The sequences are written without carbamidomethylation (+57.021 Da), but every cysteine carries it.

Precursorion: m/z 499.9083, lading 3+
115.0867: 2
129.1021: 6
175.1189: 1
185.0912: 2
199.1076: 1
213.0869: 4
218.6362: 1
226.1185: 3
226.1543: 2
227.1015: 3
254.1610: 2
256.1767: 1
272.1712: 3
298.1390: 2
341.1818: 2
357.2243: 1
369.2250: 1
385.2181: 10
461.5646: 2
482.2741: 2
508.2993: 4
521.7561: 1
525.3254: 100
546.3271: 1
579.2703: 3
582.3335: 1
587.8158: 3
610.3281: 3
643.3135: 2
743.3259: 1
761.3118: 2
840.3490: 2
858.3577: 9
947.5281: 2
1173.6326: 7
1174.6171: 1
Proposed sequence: DPKDWTDDPRPR
Confidence in the match: almost certain
PTMs: none
Formula: C64H96N20O22
Precursor mass error: +1.5 ppm
Intensity explained: 71%
Bonds covered: 8 of 11
From protein: Trehalase (SMACR_04377, A0A8S8ZK28)
Protein positions: 198-209
Measured neutral mass: 1496.703 Da
Ion assignments: 175.1189 [y_1], 185.0912 [a_2], 213.0869 [b_2], 226.1543 [internal-PK], 254.1610 [y_2-H2O], 272.1712 [y_2], 341.1818 [b_3], 461.5646 [y_11^3], 508.2993 [y_4-NH3], 521.7561 [y_8^2], 525.3254 [y_4], 579.2703 [y_9^2], 643.3135 [y_10^2], 840.3490 [b_7-H2O], 858.3577 [b_7]

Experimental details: Species: Sordaria macrospora. Conditions of this sample: strain: R19027 (wild type); genotype: wild type; genome: PRJNA391581; material: mycelium; time: 7 days; medium: BMM liquid medium; method: trypsin digestion, pH 8. Digestion of the proteins employed trypsin.